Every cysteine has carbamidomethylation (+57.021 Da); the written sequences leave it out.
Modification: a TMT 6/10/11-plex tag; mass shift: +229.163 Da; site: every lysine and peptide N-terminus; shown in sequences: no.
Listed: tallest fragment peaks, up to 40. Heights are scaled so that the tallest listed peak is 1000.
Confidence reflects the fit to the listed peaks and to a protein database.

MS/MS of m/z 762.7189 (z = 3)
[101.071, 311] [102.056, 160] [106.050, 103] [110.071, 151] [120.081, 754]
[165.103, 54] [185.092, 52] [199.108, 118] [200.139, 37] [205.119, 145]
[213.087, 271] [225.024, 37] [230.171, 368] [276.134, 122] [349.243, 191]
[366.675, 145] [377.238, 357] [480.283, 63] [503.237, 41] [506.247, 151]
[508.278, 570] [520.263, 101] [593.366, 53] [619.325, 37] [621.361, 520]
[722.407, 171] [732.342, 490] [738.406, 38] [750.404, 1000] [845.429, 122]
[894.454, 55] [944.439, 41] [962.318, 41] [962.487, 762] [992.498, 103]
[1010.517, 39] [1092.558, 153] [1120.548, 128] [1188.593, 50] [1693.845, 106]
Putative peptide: FMLEPDPEHRPDIFQVS, 0.99
PTMs: only the fixed ones
Bond coverage: 9 of 16
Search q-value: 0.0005
Taxon: Homo sapiens
Measured neutral mass: 2285.135 Da
Matched peaks: b4 at 750.404, b6 at 962.487, immonium F at 120.081, b2 at 508.278, b3 at 621.361, PDPEHR internal at 732.342, tag ion at 230.171, b1 at 377.238, immonium Q at 101.071, PD internal at 213.087, a1 at 349.243, a4 at 722.407, immonium E at 102.056, immonium H at 110.071, HRPD internal at 506.247, y2 at 205.119, FQ internal at 276.134, b12 at 1693.845, y1 at 106.050, PEHR internal at 520.263, a2 at 480.283, a3 at 593.366, PD-CO internal at 185.092, b8 at 1188.593

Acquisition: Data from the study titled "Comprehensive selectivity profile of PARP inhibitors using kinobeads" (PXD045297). Sample organism: Homo sapiens. Lysate mix (HEK293, K-562, placenta, HepG2) incubated with kinobeads and inhibitor dose series (30 uM start, 5-fold dilution); TMT labelled, no offline fractionation, Orbitrap LC-MS/MS. Sample conditions: material: lysate mix of HEK293, K-562, HepG2 cells and placenta; method: kinobeads pull-down, TMT labelled. Enzyme used for proteolysis: trypsin.